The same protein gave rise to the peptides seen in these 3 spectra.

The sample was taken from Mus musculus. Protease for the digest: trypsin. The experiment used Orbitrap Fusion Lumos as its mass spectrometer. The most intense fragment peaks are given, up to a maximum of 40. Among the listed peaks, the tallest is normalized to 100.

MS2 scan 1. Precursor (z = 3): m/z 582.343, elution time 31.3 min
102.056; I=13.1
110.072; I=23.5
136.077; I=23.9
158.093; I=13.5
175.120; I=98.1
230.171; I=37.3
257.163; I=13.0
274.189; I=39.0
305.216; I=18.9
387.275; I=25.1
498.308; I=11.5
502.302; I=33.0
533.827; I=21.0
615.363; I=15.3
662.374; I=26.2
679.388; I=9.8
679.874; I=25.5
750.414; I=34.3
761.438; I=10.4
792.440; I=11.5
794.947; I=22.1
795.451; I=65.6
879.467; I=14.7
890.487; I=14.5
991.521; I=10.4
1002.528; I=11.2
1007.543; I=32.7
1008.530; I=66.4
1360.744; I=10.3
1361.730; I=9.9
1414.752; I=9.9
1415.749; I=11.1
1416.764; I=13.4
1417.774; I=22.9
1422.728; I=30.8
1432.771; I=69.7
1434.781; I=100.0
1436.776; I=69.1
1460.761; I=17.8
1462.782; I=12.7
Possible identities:
#1 (tmtpro)-K(tmtpro)EEAYELVR: 0.99
Fragment annotation: 175.12 = y(1), 274.19 = y(2), 750.41 = y(6), 679.87 = b(6) 2+, 387.28 = y(3), 136.08 = imm. Y, 533.83 = b(4) 2+, 305.22 = whole tag, 615.36 = b(5) 2+, 879.47 = y(7), 158.09 = y(1)-NH3, 102.06 = imm. E, 257.16 = y(2)-NH3, 498.31 = b(3) 2+, 679.39 = y(5)
Likely also present: (tmtpro)-EIDVEVR (2+, m/z 582.34): 502.30 = y(4), 662.37 = b(3), 761.44 = b(4), 890.49 = b(5)

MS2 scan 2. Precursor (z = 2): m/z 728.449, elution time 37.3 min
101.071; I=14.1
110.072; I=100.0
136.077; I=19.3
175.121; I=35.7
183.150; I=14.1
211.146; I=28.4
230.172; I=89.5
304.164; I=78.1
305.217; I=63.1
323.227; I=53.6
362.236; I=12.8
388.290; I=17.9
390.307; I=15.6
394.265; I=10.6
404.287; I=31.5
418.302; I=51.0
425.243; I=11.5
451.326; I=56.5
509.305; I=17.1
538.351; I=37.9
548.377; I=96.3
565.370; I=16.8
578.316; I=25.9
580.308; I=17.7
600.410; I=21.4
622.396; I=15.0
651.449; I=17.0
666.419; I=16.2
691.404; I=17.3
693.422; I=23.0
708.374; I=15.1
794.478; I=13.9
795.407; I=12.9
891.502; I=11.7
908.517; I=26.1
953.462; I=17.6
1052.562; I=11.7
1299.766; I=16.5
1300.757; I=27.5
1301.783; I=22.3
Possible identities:
#1 (tmtpro)-LFGATNPK(tmtpro): 0.99
Fragment annotation: 548.38 = y(2), 305.22 = whole tag, 451.33 = y(1), 418.30 = b(1), 908.52 = b(6), 693.42 = b(4), 565.37 = b(2), 390.31 = a(1), 622.40 = b(3), 794.48 = b(5), 891.50 = b(6)-NH3

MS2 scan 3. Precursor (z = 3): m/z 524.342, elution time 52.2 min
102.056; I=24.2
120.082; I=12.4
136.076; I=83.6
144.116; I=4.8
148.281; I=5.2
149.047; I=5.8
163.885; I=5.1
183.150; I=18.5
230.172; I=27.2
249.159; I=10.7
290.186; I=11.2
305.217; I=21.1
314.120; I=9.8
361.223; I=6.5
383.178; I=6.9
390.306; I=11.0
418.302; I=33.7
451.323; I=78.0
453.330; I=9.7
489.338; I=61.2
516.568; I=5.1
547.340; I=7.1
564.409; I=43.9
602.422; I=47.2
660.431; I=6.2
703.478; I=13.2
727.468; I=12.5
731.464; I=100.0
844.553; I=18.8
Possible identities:
#1 (tmtpro)-IAIEIYLK(tmtpro): 0.99
Fragment annotation: 731.46 = b(4), 136.08 = imm. Y, 451.32 = y(1), 489.34 = b(2), 602.42 = b(3), 564.41 = y(2), 418.30 = b(1), 102.06 = imm. E, 305.22 = whole tag, 844.55 = b(5), 727.47 = y(3), 390.31 = a(1)

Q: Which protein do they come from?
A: N-alpha-acetyltransferase 15, NatA auxiliary subunit (Naa15, Q80UM3).

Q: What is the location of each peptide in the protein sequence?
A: KEEAYELVR (62-70), IAIEIYLK (560-567), LFGATNPK (740-747).

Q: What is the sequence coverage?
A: 3%, that is 25 of 865 residues.